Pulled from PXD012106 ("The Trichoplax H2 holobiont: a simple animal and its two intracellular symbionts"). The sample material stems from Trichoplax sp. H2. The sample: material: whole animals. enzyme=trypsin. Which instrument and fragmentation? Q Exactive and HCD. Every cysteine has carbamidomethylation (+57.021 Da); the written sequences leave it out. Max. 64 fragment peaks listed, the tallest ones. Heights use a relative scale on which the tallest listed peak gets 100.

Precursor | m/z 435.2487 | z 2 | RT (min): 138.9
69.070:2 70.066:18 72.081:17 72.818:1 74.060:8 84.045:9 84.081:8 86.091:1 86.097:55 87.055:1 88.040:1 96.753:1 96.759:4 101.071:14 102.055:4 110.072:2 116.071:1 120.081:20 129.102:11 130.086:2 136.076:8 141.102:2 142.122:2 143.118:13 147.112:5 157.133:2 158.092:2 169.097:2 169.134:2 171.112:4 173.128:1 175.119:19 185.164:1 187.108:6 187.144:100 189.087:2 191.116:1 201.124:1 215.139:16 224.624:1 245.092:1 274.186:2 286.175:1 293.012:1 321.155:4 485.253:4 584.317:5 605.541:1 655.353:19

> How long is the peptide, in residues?
Its length is 7 residues.

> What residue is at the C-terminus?
Arginine (R)

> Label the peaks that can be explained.
y1 175.12, y3 485.25, y4 584.32, y5 655.35, b2 215.14, b3 286.18, y1-NH3 158.09, y2-NH3 321.16, a1 74.06, a2 187.14, AV-CO internal 143.12, AV internal 171.11, V immonium 72.08, L/I immonium 86.10, F immonium 120.08, Y immonium 136.08

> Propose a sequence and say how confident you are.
{"TIAVFYR": 0.95}

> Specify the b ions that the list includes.
b2 and b3.

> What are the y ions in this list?
y1, y3, y4 and y5.

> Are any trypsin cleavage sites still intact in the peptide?
Zero.